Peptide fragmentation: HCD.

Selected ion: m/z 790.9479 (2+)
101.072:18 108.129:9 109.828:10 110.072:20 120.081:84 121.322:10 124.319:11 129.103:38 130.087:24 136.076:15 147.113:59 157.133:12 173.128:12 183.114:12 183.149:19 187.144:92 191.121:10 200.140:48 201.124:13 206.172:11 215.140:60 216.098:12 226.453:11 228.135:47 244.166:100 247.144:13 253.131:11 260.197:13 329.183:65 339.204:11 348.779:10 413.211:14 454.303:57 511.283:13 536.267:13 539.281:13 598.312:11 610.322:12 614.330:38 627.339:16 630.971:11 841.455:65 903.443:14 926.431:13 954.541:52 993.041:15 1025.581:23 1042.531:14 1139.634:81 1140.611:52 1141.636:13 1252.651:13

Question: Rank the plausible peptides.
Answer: TLNLNAINLC[Carbamidomethyl]PLPK - 0.99

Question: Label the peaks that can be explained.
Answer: 129.103 (y1-H2O+), 130.087 (y1-NH3+), 147.113 (y1+), 187.144 (a2+), 200.140 (int(LN-CO)), 215.140 (b2+), 228.135 (int(LN)), 244.166 (y2+), 329.183 (b3+), 454.303 (y4+), 539.281 (b5-NH3+), 610.322 (b6-NH3+), 614.330 (y5+), 627.339 (b6+), 841.455 (y7+), 954.541 (y8+), 1025.581 (y9+), 1139.634 (y10+)

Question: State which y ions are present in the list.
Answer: y1, y2, y4, y5, y7, y8, y9 and y10.